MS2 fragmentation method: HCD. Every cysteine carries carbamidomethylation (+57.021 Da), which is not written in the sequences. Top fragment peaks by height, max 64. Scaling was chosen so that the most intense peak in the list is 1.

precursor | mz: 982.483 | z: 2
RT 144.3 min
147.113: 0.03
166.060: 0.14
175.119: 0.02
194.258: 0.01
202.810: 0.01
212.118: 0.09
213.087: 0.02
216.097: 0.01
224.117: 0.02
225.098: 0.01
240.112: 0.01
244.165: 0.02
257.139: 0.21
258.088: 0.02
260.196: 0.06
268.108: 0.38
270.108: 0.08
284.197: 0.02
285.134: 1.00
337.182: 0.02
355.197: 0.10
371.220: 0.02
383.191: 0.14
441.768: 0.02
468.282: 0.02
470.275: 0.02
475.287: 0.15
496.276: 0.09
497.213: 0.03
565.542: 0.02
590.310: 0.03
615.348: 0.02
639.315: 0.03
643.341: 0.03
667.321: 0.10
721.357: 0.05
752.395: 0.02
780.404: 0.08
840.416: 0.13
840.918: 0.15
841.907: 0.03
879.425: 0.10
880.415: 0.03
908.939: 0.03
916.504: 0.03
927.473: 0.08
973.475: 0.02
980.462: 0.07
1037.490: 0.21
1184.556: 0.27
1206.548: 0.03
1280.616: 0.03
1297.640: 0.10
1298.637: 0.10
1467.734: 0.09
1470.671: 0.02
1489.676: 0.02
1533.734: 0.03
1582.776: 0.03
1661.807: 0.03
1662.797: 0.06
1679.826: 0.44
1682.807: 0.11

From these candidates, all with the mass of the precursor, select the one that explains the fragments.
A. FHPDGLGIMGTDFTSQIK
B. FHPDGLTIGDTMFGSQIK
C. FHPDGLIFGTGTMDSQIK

Choose C, FHPDGLIFGTGTMDSQIK. Matched b and y ions per candidate: 13 for A, 13 for B and 21 for C.

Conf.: 99%
What each peak is: 285.134 = b2, 1679.826 = y16, 1184.556 = y11, 1037.490 = y10, 257.139 = a2, 840.918 = y16++ 13C, 475.287 = y4, 383.191 = internal PDGL, 840.416 = y16++, 1298.637 = y12 13C, 879.425 = y8, 667.321 = b6, 1297.640 = y12, 1467.734 = y14, 496.276 = internal PDGLI, 927.473 = b8, 270.108 = internal PDG, 780.404 = b7, 980.462 = y9, 260.196 = y2, 1662.797 = y16-NH3, 721.357 = y6, 147.113 = y1, 497.213 = b4, 643.341 = internal PDGLIF, 1582.776 = y15, 1280.616 = y12-NH3, 908.939 = y17++, 1661.807 = y16-H2O, 590.310 = y5, 1489.676 = b14, 973.475 = prec-H2O++, 284.197 = internal GLI, 213.087 = internal PD, 216.097 = internal SQ